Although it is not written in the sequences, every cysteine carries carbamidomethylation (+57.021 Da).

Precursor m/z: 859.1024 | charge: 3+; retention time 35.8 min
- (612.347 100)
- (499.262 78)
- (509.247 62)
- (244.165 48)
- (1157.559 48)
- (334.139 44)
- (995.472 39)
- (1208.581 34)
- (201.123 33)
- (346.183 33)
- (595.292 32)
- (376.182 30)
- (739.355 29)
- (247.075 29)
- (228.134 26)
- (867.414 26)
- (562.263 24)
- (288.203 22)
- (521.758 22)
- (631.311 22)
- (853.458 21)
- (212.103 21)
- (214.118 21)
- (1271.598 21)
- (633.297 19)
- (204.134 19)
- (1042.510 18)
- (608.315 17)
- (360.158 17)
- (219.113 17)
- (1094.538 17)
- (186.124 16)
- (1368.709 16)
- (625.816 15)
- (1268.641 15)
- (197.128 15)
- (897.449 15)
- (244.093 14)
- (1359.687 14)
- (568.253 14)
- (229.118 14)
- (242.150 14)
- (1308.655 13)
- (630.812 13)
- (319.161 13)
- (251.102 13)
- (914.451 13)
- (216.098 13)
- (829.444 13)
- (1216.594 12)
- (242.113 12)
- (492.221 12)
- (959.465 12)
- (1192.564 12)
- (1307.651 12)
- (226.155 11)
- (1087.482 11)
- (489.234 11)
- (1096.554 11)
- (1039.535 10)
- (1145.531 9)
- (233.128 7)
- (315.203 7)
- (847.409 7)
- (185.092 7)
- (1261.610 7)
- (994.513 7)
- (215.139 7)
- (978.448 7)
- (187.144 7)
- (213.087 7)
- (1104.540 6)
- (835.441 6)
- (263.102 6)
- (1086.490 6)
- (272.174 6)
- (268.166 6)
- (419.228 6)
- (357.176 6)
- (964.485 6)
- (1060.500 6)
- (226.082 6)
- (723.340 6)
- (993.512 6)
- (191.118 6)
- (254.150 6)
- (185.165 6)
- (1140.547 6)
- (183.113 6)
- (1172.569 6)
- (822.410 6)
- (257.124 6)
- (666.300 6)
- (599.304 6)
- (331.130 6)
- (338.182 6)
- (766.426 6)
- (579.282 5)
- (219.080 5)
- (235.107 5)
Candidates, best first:
1. RLNDIPGSWGTAVNVQQMVYGNR (99%)
Mods: none; Molecular formula: C111H175N35O34S; Calculated monoisotopic mass: 2574.2761 Da; Explained intensity: 36%; Bond coverage: 16 of 22; Observed mass: 2574.285 Da
Peak assignments: 242.11: int(PGS) | 268.17: int(IPG) | 346.18: y3 | 492.22: y4-17 | 499.26: b4 | 509.25: y4 | 599.30: b11^2+ | 608.32: y5 | 612.35: b5 | 625.82: b12-18^2+ | 739.36: y6 | 766.43: b7 | 835.44: b8-18 | 853.46: b8 | 867.41: y7 | 978.45: y8-17 | 995.47: y8 | 1039.54: b9 | 1094.54: y9 | 1096.55: b10 | 1208.58: y10 | 1268.64: b12 | 1307.65: y11 | 1308.66: y11 M+1

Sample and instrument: Protein digestion was performed with trypsin. Spectra were recorded on Q Exactive using HCD fragmentation.